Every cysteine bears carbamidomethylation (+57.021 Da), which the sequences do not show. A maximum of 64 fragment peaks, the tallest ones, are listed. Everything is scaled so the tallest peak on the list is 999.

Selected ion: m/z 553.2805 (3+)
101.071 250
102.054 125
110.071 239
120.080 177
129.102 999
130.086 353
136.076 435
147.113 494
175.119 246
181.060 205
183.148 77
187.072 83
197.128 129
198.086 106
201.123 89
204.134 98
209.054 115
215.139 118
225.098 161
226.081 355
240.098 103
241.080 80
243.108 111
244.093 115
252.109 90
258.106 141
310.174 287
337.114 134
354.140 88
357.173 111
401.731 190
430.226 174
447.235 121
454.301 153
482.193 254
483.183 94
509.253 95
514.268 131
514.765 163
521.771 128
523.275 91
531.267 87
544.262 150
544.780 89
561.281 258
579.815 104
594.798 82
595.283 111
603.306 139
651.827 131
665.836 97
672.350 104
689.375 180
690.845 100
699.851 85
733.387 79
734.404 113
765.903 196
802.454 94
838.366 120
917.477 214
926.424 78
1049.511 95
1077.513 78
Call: QNQELQDLKNHYK
Certainty: 99%
Could also be: none close
PTMs: none
Calculated mass: 1656.8220 Da
Mass error: -1.4 ppm
Backbone bonds with an ion: 10 of 12
Precursor neutral mass: 1656.820 Da
Order taken from the database: Q1-N2, Q3-E4
Peaks accounted for: 101.071 a1, 102.054 immonium E, 110.071 immonium H, 129.102 y1-H2O, 130.086 y1-NH3, 136.076 immonium Y, 147.113 y1, 225.098 b2-H2O, 226.081 b2-NH3, 240.098 internal QE-H2O, 243.108 b2, 244.093 internal QD, 252.109 internal NH, 258.106 internal QE, 310.174 y2, 354.140 b3-NH3, 357.173 internal LQD, 401.731 y6(2+), 447.235 y3, 482.193 b4-H2O, 483.183 b4-NH3, 514.268 y8-H2O(2+), 514.765 y8-NH3(2+), 523.275 y8(2+), 561.281 y4, 579.815 y9(2+), 595.283 b5-H2O, 665.836 b11-H2O(2+), 672.350 y5-NH3, 689.375 y5, 699.851 y11-NH3(2+), 802.454 y6, 838.366 b7-H2O, 917.477 y7

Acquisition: The method of fragmentation was HCD. These are synthetic peptides, not a digest.